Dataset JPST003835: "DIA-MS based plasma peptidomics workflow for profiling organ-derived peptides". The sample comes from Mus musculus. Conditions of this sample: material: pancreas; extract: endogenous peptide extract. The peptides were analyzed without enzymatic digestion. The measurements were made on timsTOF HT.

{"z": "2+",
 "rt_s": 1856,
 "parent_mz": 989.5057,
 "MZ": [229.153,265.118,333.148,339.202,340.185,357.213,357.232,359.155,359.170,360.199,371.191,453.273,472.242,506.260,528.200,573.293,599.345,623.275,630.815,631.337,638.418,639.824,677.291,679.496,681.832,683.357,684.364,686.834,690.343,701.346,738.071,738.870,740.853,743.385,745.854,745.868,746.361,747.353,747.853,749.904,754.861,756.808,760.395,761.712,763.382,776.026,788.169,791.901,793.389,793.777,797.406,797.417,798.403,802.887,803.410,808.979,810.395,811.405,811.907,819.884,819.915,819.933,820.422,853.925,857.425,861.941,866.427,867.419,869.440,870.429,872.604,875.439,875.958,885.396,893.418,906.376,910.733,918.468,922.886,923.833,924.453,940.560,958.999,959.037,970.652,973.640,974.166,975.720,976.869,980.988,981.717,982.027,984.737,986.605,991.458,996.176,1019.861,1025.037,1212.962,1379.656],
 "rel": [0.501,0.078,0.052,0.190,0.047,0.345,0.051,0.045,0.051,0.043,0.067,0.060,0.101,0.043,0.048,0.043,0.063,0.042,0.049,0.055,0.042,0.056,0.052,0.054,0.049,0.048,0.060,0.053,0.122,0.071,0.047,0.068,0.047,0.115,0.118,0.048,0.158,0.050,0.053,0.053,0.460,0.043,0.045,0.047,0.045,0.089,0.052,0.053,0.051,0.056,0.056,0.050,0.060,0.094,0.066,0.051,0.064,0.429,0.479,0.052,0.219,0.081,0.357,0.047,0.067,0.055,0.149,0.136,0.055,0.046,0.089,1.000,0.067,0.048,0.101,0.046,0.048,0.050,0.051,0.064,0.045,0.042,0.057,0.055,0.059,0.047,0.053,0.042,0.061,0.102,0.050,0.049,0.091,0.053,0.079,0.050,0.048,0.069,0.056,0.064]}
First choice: TYLQQQMRQTTELQPL, 0.99
Mods: none
Formula: C85H140N24O28S
Calculated mass: 1976.9990 Da
Error: -1.1 ppm
Intensity explained: 52%
Bond coverage: 8 of 15
Organism: Mus musculus
Labelled peaks: y2 at 229.153, y3 at 357.213, y5 at 599.345, b2 at 265.118, b4 at 506.260, b7 at 893.418, b10^2+ at 639.824, b11 at 1379.656, b11^2+ at 690.343, b12^2+ at 754.861, b13^2+ at 811.405, b14^2+ at 875.439, y3-H2O at 339.202, y3-NH3 at 340.185, y4-NH3 at 453.273, y6-NH3 at 683.357, y13-H2O^2+ at 791.901, b10-H2O^2+ at 630.815, b11-NH3^2+ at 681.832, b12-H2O^2+ at 745.854, b12-NH3^2+ at 746.361, b13-NH3^2+ at 802.887, b14-H2O^2+ at 866.427, parent-NH3^2+ at 980.988, internal ELQ at 371.191, internal TELQ at 472.242, b13^2+ isotope at 811.907